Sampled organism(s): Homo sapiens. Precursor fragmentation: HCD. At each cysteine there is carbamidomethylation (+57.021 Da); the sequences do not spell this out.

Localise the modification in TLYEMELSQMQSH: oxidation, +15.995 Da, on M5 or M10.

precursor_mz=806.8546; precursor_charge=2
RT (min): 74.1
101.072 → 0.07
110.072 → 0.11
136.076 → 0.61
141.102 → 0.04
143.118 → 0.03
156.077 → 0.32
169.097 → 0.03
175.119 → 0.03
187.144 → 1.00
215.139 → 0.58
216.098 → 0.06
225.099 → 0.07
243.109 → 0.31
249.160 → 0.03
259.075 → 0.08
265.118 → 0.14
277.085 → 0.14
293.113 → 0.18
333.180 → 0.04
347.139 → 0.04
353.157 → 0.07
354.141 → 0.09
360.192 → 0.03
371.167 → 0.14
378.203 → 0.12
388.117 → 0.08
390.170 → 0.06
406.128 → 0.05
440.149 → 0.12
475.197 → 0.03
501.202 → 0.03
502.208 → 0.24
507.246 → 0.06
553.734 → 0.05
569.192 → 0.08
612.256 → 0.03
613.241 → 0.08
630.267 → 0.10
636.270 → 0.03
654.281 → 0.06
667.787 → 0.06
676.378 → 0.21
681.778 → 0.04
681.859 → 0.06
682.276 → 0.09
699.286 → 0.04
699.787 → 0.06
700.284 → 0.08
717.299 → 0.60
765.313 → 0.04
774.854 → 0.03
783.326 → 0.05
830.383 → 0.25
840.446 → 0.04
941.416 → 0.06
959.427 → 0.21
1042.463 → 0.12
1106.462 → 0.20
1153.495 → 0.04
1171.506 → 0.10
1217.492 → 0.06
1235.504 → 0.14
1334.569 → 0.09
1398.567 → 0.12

M5 fits y4 at 502.208, y6 at 717.299 and y7 at 830.383; the alternative, M10, fails to. With the modification at M5, the peptide reads TLYEM(ox)ELSQMQSH.

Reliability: secure
Peak identities: 101.072 Q immonium, 110.072 H immonium, 136.076 Y immonium, 156.077 y1, 187.144 a2, 215.139 b2, 216.098 internal SQ, 225.099 y2-H2O, 243.109 y2, 259.075 internal EM(ox)-H2O, 265.118 internal YE-CO, 277.085 internal EM(ox), 293.113 internal YE, 347.139 internal SQM, 353.157 y3-H2O, 354.141 y3-NH3, 360.192 b3-H2O, 371.167 y3, 378.203 b3, 388.117 internal EM(ox)E-H2O, 390.170 internal M(ox)EL, 406.128 internal EM(ox)E, 440.149 internal YEM(ox), 475.197 internal SQMQ, 502.208 y4, 507.246 b4, 553.734 y9++, 569.192 internal YEM(ox)E, 612.256 y5-H2O, 613.241 y5-NH3, 630.267 y5, 636.270 b5-H2O, 654.281 b5, 667.787 y11-CH4SO++, 699.286 y6-H2O, 699.787 y11++, 700.284 y11++ iso1, 717.299 y6, 765.313 b6-H2O, 774.854 precursor-CH4SO++, 783.326 b6, 830.383 y7, 941.416 y8-H2O, 959.427 y8, 1042.463 y9-CH4SO, 1106.462 y9, 1171.506 y10-CH4SO, 1217.492 y10-H2O, 1235.504 y10, 1334.569 y11-CH4SO, 1398.567 y11